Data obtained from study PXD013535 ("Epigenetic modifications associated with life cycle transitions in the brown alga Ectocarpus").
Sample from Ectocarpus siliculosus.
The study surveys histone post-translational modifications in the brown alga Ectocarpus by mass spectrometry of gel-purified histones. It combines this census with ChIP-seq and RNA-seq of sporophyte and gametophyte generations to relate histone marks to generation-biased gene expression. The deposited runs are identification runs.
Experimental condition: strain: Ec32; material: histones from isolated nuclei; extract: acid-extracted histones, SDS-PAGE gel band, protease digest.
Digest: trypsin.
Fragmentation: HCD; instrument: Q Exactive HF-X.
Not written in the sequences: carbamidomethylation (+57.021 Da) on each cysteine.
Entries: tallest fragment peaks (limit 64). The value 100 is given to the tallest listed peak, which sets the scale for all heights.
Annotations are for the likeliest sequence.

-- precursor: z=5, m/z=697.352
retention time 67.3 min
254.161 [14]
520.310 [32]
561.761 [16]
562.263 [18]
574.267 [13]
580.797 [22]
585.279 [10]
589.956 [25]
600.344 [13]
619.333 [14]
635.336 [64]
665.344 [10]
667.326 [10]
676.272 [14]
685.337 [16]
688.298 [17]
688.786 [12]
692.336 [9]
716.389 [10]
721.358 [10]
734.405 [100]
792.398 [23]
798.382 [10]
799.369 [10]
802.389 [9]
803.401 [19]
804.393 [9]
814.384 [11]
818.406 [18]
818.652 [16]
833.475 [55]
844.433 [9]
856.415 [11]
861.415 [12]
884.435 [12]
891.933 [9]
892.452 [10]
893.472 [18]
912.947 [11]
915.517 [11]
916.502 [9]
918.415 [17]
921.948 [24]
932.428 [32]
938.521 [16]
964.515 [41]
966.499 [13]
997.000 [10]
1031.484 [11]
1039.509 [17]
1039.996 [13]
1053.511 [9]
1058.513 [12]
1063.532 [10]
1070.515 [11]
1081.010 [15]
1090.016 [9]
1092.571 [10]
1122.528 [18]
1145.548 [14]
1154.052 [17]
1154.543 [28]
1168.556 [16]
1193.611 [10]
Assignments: y5 = 520.310, y6 +D = 635.336, y7 +V = 734.405, y8 +V = 833.475, y9 +M = 964.515, y10 +Q = 1092.571, y11 +T = 1193.611, y15++ = 792.398, y7-H2O = 716.389, b6-H2O = 685.337, b8-NH3 = 856.415
Best hit: VINDNFGIKEALM[+15.9949]TTVHAM[+15.9949]TATQMVVDGTSKK
Assignment confidence: 0.90
Modifications: oxidation on M13 and oxidation on M19
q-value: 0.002
Order taken from the database: V1-H17, A18-A21, G28-K32